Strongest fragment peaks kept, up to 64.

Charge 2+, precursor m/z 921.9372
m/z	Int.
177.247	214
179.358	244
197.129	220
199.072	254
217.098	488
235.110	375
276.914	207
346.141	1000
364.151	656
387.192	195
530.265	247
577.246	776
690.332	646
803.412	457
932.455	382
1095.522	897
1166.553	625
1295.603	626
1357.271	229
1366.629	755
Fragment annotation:
b2-H2O: 217.098
b2: 235.110
b3-H2O: 346.141
b3: 364.151
y3-H2O: 387.192
b5-H2O: 530.265
y5: 577.246
y6: 690.332
y7: 803.412
y8: 932.455
y9: 1095.522
y10: 1166.553
y11: 1295.603
y12: 1366.629
Best hit: FSEIAEAYEILGDEEK
Reliability: 0.99
Competing matches: n/a
Modified residues: none
Chemical formula: C82H123N17O31
Calculated monoisotopic mass: 1841.8571 Da
Precursor mass error: +1.5 ppm
Intensity explained: 86%
Backbone bonds with an ion: 10 of 15
Observed mass: 1841.860 Da
Order not shown by the fragments: F1-S2, G12-K16

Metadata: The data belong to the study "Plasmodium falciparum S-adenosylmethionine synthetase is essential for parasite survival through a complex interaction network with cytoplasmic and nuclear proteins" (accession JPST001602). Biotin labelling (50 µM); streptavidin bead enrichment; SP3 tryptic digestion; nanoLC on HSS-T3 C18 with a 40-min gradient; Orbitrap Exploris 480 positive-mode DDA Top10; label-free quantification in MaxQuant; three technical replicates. Sample conditions: organism: Plasmodium falciparum; strain: NF54; extract: streptavidin pull-down of biotinylated proteins; method: nanoLC-MS/MS Orbitrap Exploris 480 DDA positive mode. Enzyme: trypsin. Precursor fragmentation: HCD.